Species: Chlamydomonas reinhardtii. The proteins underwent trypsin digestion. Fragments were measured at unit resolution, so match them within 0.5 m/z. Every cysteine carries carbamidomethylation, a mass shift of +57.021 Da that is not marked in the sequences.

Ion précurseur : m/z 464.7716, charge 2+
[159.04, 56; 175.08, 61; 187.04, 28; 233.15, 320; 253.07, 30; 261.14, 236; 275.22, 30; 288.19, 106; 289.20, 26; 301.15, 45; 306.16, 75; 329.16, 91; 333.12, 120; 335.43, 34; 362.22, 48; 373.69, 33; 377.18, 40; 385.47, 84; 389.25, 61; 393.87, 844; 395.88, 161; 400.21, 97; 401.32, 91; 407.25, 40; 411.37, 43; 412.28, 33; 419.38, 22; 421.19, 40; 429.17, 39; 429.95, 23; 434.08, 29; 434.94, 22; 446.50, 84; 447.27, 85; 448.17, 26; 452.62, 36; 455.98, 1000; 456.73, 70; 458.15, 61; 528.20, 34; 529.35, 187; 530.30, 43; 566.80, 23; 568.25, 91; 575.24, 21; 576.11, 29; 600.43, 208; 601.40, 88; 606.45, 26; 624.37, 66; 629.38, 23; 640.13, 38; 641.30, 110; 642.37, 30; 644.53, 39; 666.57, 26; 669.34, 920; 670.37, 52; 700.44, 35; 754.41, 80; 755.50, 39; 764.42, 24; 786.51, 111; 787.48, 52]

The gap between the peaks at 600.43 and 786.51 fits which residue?
A gap of 186.08 fits tryptophan (W), residue mass 186.08.

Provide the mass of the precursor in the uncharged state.
Neutral mass = 2 × (m/z − 1.00728) = 927.529 Da.

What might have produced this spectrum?
AAWAQLLR 99%

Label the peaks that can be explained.
159.04: immonium W
175.08: y1
288.19: y2
301.15: a3
329.16: b3
393.87: y6^2
400.21: b4
401.32: y3
455.98: parent-H2O^2
528.20: b5
529.35: y4
530.30: y4 isotope
600.43: y5
601.40: y5 isotope
624.37: b6-NH3
641.30: b6
642.37: b6 isotope
754.41: b7
755.50: b7 isotope
786.51: y6
787.48: y6 isotope

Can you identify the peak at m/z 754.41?
The peak at m/z 754.41 belongs to b7, i.e. the first 7 residues (AAWAQLL), charge 1+.